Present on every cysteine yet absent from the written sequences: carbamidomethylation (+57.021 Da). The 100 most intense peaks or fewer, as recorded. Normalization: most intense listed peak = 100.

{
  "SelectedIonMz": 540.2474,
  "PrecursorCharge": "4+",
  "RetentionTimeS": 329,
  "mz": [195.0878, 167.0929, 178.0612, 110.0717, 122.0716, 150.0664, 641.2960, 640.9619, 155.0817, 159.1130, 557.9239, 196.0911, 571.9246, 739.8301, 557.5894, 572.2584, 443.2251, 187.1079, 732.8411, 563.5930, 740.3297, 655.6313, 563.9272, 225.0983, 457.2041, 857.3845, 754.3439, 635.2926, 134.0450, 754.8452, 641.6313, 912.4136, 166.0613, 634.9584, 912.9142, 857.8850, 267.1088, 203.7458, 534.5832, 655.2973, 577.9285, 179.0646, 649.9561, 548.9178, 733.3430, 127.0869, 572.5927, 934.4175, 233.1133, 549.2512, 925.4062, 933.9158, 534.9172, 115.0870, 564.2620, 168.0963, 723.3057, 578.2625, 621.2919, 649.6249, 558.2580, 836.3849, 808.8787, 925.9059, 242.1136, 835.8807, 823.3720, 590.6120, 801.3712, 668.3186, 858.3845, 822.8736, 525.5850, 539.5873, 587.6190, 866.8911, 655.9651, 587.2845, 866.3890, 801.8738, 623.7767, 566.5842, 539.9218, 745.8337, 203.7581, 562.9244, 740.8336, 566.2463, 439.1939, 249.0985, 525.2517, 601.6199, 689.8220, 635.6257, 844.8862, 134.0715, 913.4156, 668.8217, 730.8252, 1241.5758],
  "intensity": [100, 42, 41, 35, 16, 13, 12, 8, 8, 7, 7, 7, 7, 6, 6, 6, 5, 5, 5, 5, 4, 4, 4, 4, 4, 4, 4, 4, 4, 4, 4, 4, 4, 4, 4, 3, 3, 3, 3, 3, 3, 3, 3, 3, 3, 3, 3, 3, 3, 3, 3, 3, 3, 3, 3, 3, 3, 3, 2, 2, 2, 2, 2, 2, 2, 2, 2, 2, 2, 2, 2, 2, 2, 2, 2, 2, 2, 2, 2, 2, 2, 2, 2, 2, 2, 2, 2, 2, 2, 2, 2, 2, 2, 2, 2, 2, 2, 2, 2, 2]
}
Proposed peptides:
1. GHPGSSRGGRQ[Deamidated]GYHHEHSVD	leaning
2. GHPGSSRGGRQGYHHEHSVD picked at isotope +1	doubtful
From protein: Filaggrin (FLG, P20930) | Species: Homo sapiens | Neutral mass: 2156.960 Da
Ion assignments under the best match: Imm-H (110.0717), internal PG-CO (127.0869), y1+ (134.0450), internal PG (155.0817), internal SV-CO (159.1130), a2+ (167.0929), a2+ iso1 (168.0963), internal SV (187.1079), b2+ (195.0878), b2+ iso1 (196.0911), internal HS (225.0983), y2+ (233.1133), internal PGS (242.1136), internal HE-H2O (249.0985), internal HE (267.1088), y4-H2O+ (439.1939), y4+ (457.2041), b13-NH3++ (641.2960), y18+++ (655.2973), y18+++ iso1 (655.6313), y18+++ iso2 (655.9651), y6+ (723.3057), y17-NH3++ (925.4062), y17-NH3++ iso1 (925.9059), y17++ (933.9158), y17++ iso1 (934.4175)

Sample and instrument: Biological source: Homo sapiens. Method used for fragmentation: HCD.